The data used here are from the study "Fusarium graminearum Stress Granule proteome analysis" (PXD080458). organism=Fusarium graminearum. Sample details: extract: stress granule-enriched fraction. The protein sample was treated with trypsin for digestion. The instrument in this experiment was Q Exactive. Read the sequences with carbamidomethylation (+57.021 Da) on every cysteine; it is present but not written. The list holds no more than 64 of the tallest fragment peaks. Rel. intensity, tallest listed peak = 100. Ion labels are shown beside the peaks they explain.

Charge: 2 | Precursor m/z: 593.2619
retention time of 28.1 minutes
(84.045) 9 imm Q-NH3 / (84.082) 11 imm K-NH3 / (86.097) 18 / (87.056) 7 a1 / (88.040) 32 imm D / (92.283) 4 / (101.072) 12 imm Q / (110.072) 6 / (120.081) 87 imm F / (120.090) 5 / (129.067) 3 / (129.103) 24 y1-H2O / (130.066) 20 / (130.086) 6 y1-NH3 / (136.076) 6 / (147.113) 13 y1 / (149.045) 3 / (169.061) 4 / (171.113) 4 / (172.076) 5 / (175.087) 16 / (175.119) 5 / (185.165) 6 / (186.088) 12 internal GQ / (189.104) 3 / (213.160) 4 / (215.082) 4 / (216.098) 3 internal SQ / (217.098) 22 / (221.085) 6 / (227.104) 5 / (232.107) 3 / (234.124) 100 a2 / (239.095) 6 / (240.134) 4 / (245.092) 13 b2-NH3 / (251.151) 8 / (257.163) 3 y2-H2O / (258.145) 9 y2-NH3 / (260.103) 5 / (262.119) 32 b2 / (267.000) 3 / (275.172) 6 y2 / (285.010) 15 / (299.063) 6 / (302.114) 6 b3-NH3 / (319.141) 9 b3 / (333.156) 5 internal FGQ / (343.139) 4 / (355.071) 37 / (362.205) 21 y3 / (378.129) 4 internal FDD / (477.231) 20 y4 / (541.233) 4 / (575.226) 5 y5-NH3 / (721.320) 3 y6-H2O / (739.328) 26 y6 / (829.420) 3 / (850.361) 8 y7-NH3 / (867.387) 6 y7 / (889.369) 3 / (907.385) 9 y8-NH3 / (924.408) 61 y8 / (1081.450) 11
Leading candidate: NFGQFDDSQK [0.99]
Modifications: none
Monoisotopic mass: 1184.5098 Da
Precursor error: -0.5 ppm
Explained intensity: 68%
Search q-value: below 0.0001
Protein match: Nuclear segregation protein Bfr1 (FUG_LOCUS462797, A0A2H3FDB3)
Protein positions: 167-176
Species: Gibberella zeae
Residues whose order the peaks leave open: N1-F2, F5-D6